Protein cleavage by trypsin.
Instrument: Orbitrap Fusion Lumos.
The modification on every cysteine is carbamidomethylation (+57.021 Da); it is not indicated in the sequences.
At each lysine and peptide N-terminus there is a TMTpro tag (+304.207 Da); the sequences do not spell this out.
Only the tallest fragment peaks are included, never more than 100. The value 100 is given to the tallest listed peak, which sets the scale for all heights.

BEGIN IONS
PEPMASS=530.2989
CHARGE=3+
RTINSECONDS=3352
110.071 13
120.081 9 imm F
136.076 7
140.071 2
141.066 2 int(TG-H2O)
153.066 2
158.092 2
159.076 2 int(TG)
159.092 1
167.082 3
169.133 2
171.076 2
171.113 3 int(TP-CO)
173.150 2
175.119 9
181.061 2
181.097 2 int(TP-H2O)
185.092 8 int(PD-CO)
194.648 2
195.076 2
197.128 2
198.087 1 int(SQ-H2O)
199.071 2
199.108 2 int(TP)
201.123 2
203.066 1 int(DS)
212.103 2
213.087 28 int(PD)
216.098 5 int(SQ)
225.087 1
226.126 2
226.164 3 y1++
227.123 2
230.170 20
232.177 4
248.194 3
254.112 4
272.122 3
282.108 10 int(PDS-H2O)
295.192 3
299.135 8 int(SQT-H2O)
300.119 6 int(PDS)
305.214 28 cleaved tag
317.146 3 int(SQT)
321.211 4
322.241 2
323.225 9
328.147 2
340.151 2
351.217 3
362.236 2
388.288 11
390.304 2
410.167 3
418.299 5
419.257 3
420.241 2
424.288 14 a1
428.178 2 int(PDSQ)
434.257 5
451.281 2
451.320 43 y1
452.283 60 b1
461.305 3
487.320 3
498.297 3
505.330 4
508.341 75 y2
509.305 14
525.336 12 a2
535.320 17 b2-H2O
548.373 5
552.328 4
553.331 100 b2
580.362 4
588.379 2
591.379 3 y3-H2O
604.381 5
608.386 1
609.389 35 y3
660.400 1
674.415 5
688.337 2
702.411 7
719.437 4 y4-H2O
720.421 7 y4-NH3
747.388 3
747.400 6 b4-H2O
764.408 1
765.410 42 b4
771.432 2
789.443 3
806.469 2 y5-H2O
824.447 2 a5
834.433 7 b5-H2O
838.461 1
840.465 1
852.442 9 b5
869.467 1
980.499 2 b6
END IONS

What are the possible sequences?
FTPDSQTGK
Confidence: very strong
Alternatives: none

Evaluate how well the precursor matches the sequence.
By calculation the m/z is 530.2991, which means an error of -0.3 ppm.

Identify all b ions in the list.
b1, b2, b4, b5 and b6.

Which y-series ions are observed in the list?
y1, y2 and y3.

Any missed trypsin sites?
None were missed.